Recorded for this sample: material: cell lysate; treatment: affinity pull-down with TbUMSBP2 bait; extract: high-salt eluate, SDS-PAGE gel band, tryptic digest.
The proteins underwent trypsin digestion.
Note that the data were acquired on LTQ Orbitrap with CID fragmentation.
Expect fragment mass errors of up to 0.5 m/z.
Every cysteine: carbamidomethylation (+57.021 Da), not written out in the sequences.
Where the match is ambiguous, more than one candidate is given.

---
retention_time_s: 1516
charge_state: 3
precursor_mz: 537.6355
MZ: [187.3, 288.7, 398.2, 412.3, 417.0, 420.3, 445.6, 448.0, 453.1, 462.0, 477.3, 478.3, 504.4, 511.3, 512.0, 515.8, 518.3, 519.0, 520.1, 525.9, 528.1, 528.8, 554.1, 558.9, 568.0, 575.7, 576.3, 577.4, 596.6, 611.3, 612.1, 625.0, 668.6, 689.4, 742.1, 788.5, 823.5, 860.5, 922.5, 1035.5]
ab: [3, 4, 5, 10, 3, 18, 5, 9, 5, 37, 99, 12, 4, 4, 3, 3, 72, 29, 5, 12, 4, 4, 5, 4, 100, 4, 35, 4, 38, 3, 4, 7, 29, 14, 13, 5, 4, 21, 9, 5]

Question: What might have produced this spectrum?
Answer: KSDIHEIVLVGGSTR (confidence 99%)

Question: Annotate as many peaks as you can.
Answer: 568.0 b(10)++ | 477.3 y(5) | 518.3 b(9)++ | 596.6 b(11)++ | 462.0 b(8)++ | 576.3 y(6) | 668.6 b(13)++ | 420.3 y(4) | 689.4 y(7) | 742.1 y(14)++ | 478.3 y(5) isotope | 412.3 b(7)++ | 922.5 b(8) | 625.0 b(12)++ | 1035.5 b(9) | 788.5 y(8) | 577.4 y(6) isotope | 288.7 y(6)++ | 823.5 b(7) | 558.9 b(10)-H2O++ | 515.8 y(10)++

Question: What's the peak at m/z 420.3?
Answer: Assignment for m/z 420.3: y(4), i.e. the last 4 residues (GSTR), charge 1+.